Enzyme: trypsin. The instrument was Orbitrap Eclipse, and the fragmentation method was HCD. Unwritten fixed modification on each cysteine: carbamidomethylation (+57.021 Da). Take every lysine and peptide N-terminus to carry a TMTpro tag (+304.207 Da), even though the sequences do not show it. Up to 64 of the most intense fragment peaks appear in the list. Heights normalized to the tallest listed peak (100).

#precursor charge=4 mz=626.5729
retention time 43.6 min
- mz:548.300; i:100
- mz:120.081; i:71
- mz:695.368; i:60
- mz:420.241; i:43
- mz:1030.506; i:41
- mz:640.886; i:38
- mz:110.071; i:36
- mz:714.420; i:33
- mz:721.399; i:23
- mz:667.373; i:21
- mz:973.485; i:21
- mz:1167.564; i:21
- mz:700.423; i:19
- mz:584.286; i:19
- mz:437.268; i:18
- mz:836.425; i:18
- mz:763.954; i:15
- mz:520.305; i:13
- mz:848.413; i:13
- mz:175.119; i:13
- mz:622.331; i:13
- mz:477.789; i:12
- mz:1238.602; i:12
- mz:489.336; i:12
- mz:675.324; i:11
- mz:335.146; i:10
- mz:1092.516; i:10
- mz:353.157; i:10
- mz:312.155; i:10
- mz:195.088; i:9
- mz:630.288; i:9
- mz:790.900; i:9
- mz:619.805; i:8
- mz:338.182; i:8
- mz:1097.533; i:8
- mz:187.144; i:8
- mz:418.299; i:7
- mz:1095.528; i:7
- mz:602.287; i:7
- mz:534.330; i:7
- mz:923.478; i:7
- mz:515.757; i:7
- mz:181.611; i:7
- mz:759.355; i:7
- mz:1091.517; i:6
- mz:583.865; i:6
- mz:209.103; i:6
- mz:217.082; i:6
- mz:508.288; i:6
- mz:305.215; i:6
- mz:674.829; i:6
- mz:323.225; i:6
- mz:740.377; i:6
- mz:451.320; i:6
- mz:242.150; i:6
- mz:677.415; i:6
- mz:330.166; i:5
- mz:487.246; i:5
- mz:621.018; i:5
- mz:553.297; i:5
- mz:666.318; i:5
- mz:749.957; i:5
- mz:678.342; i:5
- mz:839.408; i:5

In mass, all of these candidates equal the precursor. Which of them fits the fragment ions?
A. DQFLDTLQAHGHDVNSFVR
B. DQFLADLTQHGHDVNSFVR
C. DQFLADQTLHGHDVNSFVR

A, that is, DQFLDTLQAHGHDVNSFVR.

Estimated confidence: 0.99
Peak labels:
| m/z | ion |
|---|---|
| 175.119 | y1 |
| 508.288 | y4 |
| 622.331 | y5 |
| 721.399 | y6 |
| 836.425 | y7 |
| 973.485 | y8 |
| 487.246 | y8++ |
| 1030.506 | y9 |
| 515.757 | y9++ |
| 1167.564 | y10 |
| 584.286 | y10++ |
| 1238.602 | y11 |
| 619.805 | y11++ |
| 740.377 | y13++ |
| 790.900 | y14++ |
| 848.413 | y15++ |
| 420.241 | b1 |
| 548.300 | b2 |
| 695.368 | b3 |
| 923.478 | b5 |
| 674.829 | y12-H2O++ |
| 675.324 | y12-NH3++ |
| 839.408 | y15-H2O++ |
| 678.342 | b3-NH3 |
| 520.305 | a2 |
| 667.373 | a3 |
| 195.088 | int(HG) |
| 209.103 | int(AH) |
| 217.082 | int(DT) |
| 242.150 | int(LQ) |
| 312.155 | int(LDT-H2O) |
| 330.166 | int(LDT) |
| 110.071 | imm H |
| 120.081 | imm F |
| 305.215 | whole tag |